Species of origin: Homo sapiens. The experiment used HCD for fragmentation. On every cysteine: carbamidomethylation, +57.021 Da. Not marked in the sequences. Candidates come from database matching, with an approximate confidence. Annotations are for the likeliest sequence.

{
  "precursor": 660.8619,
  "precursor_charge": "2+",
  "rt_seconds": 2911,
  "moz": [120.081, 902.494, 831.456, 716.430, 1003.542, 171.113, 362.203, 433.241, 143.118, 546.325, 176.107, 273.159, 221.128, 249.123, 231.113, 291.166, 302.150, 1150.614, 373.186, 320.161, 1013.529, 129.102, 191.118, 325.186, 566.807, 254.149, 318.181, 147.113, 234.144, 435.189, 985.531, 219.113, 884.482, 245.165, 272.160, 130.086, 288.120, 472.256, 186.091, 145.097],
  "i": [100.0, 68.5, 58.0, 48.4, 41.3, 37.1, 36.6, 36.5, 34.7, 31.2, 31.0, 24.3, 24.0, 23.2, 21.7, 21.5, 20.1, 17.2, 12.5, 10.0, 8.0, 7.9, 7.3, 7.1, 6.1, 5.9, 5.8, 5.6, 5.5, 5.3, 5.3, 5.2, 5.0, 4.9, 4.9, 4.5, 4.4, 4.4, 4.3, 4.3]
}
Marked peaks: 147.113 y1; 234.144 y2; 291.166 y3; 362.203 y4; 433.241 y5; 546.325 y6; 716.430 y8; 831.456 y9; 902.494 y10; 1003.542 y11; 1150.614 y12; 171.113 b2; 318.181 b3; 129.102 y1-H2O; 130.086 y1-NH3; 273.159 y3-H2O; 884.482 y10-H2O; 985.531 y11-H2O; 566.807 y12-H2O++; 472.256 b5-H2O; 143.118 a2; 191.118 internal-AF-CO; 219.113 internal-AF; 221.128 internal-FT-CO; 231.113 internal-FT-H2O; 249.123 internal-FT; 288.120 internal-TAD; 302.150 internal-AFT-H2O; 320.161 internal-AFT; 435.189 internal-FTAD; 120.081 imm. F
Possible identities:
  VAFTADGLLAAGSK (confidence 99%)
Mods: none
Elemental formula: C59H97N15O19
Calculated mass: 1319.7085 Da
Precursor mass error: +0.6 ppm
Cleavages seen: 11 of 13
From protein: Guanine nucleotide-binding protein subunit beta-like protein 1 (GNB1L, Q9BYB4)
Location: 301-314
Observed mass: 1319.709 Da
Order not shown by the fragments: V1-A2, G7-L8